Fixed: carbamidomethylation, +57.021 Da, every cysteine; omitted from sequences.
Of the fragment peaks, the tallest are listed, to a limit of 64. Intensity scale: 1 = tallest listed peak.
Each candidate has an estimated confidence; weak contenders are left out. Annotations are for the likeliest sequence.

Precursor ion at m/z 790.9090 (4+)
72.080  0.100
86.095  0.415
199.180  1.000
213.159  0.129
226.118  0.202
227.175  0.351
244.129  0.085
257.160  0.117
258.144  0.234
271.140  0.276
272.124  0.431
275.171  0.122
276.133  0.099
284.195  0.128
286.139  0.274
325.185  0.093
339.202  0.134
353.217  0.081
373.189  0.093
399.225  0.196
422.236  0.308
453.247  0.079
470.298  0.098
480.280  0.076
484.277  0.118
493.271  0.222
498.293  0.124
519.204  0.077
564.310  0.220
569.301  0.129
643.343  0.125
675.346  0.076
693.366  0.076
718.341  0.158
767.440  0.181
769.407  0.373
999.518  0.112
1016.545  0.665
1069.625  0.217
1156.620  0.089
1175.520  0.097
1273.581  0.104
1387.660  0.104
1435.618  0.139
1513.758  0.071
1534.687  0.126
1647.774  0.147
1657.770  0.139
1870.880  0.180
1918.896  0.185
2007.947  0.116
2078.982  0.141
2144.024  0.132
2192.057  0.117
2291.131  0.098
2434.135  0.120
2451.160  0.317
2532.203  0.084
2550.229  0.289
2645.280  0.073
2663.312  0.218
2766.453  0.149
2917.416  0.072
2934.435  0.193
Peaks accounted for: [(275.171, "y2+"), (422.236, "y3+"), (493.271, "y4+"), (564.310, "y5+"), (1016.545, "y9+"), (1870.880, "y16+"), (2007.947, "y17+"), (2078.982, "y18+"), (2192.057, "y19+"), (2291.131, "y20+"), (2451.160, "y21+"), (2550.229, "y22+"), (2663.312, "y23+"), (2934.435, "y26+"), (227.175, "b2+"), (284.195, "b3+"), (399.225, "b4+"), (498.293, "b5+"), (257.160, "y2-H2O+"), (258.144, "y2-NH3+"), (675.346, "y6-NH3+"), (999.518, "y9-NH3+"), (2434.135, "y21-NH3+"), (2532.203, "y22-H2O+"), (2645.280, "y23-H2O+"), (2917.416, "y26-NH3+"), (480.280, "b5-H2O+"), (199.180, "a2+"), (470.298, "a5+"), (213.159, "int(VL)"), (226.118, "int(PQ)"), (271.140, "int(QAA)"), (272.124, "int(GN[Deamidated]V)"), (276.133, "int(FQ)"), (286.139, "int(LGN[Deamidated])"), (325.185, "int(PQV)"), (373.189, "int(LVC)"), (72.080, "immonium V"), (86.095, "immonium L/I")]
Peptide candidates:
* LLGN[Deamidated]VLVCVLAHHFGHDFNPQVQAAFQK - 99%
Monoisotopic mass: 3159.6076 Da
Precursor mass error: -0.2 ppm
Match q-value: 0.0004
Neutral mass: 3159.607 Da
Residues the ladder does not order: H13-N19, P20-Q23, Q27-K28

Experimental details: Recorded for this sample: extract: tryptic peptide digest. Enzymatic digestion was performed using trypsin. The instrument used was timsTOF HT.